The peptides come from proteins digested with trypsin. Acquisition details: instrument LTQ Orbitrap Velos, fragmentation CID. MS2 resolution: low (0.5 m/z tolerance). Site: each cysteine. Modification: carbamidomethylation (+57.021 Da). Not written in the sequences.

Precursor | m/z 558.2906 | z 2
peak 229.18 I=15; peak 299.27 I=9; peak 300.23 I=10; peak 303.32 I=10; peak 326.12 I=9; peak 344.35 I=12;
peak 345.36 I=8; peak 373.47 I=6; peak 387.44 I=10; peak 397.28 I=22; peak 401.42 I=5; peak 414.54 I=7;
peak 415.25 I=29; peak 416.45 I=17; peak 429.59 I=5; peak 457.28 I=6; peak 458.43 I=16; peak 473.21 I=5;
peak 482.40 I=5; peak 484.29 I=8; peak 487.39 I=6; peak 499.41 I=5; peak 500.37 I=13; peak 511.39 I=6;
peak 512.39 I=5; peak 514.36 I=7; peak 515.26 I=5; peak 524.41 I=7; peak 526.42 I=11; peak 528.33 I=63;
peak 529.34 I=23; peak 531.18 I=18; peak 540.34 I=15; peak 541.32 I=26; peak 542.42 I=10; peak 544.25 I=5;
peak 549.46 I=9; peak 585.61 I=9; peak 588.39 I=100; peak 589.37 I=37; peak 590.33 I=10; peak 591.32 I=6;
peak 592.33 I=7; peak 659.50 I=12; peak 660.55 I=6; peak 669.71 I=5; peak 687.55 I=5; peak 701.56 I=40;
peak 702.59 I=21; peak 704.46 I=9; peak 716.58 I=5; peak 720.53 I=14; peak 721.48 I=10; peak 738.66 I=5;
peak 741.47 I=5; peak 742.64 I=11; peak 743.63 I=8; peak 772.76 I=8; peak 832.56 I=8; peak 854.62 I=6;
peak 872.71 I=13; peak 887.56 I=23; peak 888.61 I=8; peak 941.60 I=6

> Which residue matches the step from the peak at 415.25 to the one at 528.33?
Difference 113.08, in line with leucine or isoleucine (L/I) (residue mass 113.08).

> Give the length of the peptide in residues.
Number of residues: 10.

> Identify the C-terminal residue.
R (arginine).

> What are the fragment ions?
303.32  y2
588.39  y5
701.56  y6
887.56  y8
229.18  b2
344.35  b3
415.25  b4
528.33  b5
941.60  b9
514.36  y4-NH3
326.12  b3-H2O
397.28  b4-H2O
500.37  a5
549.46  precursor-H2O++
529.34  b5 iso1
589.37  y5 iso1
702.59  y6 iso1
888.61  y8 iso1

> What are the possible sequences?
LDDALGDLQR
Probability: 0.99

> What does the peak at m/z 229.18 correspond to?
Ion: b2. m/z: 229.18. Corresponds to the first 2 residues (LD), charge 1+.

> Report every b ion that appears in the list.
b2, b3, b4, b5 and b9.

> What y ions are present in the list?
y2, y5, y6 and y8.